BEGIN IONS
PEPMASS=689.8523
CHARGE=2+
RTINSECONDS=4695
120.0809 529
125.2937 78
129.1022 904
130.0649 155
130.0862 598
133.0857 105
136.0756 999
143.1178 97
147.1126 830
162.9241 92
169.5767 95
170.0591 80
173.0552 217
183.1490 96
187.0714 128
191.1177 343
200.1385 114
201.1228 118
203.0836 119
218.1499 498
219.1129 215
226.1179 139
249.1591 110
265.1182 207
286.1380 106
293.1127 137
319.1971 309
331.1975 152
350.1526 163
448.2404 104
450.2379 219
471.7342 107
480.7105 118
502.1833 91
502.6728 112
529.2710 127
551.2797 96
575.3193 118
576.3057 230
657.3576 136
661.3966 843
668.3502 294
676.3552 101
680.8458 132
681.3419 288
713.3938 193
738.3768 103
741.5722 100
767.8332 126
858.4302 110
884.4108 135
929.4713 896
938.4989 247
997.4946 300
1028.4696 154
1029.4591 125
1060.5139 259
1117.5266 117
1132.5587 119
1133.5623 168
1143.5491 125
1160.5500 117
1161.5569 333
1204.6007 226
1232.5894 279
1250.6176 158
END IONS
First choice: [Carbamyl]-EISRLATDMTAK (very likely, 85%)
Backbone bonds with an ion: 8 of 11
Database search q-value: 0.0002
Source protein: Talin-1 isoform X1 (LOC113499982, A0A7E5W6Y1)
Precursor neutral mass: 1377.690 Da
Peak identities: 129.1022 y1-H2O, 929.4713 b8, 147.1126 y1, 130.0862 y1-NH3, 218.1499 y2, 1161.5569 b10, 319.1971 y3, 681.3419 parent-NH3 2+, 1232.5894 b11, 1060.5139 b9, 1204.6007 a11, 450.2379 y4, 173.0552 b1, 713.3938 b6, 1133.5623 a10, 680.8458 parent-H2O 2+, 529.2710 b4, 1143.5491 b10-H2O, 201.1228 y2-NH3, 200.1385 y2-H2O, 286.1380 b2

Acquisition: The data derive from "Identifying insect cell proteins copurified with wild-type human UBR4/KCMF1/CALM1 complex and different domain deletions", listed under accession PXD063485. Organism of origin: Trichoplusia ni. Sample details: strain: High Five cells; material: purified recombinant human UBR4/KCMF1/CALM1 complex with copurified insect proteins; extract: HisTrap affinity and size-exclusion purification. Peptides were produced with trypsin as the protease. Fragmentation was carried out by HCD, with Orbitrap Exploris 480 as the instrument.